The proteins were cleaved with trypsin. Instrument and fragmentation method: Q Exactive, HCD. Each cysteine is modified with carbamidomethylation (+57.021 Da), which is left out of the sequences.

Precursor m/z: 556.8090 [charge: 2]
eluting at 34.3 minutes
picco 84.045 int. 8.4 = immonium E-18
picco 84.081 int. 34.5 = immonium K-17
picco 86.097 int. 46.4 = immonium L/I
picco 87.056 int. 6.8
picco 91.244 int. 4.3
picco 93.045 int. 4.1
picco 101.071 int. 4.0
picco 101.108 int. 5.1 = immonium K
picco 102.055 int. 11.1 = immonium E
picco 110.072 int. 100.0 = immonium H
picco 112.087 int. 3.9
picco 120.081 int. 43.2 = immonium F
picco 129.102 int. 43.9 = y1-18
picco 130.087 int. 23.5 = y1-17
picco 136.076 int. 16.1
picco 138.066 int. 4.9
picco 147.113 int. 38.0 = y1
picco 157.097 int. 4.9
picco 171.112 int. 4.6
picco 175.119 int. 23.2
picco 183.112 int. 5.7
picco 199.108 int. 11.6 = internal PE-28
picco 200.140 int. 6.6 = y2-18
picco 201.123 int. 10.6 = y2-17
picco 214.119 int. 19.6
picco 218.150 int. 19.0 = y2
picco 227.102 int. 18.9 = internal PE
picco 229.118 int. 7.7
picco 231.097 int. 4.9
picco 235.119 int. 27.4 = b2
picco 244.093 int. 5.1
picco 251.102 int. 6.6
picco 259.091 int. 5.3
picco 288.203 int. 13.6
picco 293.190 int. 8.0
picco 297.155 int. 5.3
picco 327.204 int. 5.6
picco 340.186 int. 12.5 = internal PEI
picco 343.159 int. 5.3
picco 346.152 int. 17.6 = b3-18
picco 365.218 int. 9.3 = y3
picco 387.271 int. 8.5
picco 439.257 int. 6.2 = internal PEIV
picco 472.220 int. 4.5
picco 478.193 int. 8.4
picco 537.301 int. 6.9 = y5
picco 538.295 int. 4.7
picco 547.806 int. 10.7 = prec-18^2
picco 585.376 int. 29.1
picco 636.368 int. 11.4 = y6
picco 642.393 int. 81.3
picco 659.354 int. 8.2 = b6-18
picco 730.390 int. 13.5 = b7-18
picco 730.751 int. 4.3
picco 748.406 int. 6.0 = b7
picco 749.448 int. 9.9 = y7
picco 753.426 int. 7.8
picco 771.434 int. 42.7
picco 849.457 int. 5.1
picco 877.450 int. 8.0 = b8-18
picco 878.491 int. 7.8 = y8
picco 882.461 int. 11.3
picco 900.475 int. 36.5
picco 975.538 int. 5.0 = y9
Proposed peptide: HPEIVTAFAK
P(correct): 99%
Precursor mass error: +0.8 ppm
Matched intensity: 58%